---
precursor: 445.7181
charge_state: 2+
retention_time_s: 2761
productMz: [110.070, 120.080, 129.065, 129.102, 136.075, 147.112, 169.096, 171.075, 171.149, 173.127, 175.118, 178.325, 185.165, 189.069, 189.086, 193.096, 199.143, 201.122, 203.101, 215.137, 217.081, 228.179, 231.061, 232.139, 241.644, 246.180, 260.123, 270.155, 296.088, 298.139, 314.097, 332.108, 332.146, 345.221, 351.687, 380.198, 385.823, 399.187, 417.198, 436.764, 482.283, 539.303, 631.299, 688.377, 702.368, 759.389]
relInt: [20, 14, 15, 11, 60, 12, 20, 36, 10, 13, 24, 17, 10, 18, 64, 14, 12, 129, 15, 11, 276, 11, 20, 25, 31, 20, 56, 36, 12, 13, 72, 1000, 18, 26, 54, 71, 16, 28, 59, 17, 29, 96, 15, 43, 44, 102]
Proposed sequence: MGYGHIGR, high, 99%
Modifications: none
Backbone bonds with an ion: 7 of 7
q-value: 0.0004
Neutral mass: 889.422 Da
Peak annotations:
mz,ion
175.118,y1
232.139,y2
345.221,y3
482.283,y4
241.644,y4++
539.303,y5
270.155,y5++
702.368,y6
351.687,y6++
759.389,y7
380.198,y7++
189.069,b2
110.070,imm. H
136.075,imm. Y

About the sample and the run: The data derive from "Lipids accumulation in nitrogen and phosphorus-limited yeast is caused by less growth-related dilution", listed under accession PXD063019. Species in the dataset: Yarrowia lipolytica and Rhodotorula toruloides. Experimental condition: strain: IFO0880; material: cells; method: label-free data-dependent acquisition, Orbitrap Fusion Lumos. Enzymatic digestion was performed using trypsin. Fragmentation technique: HCD.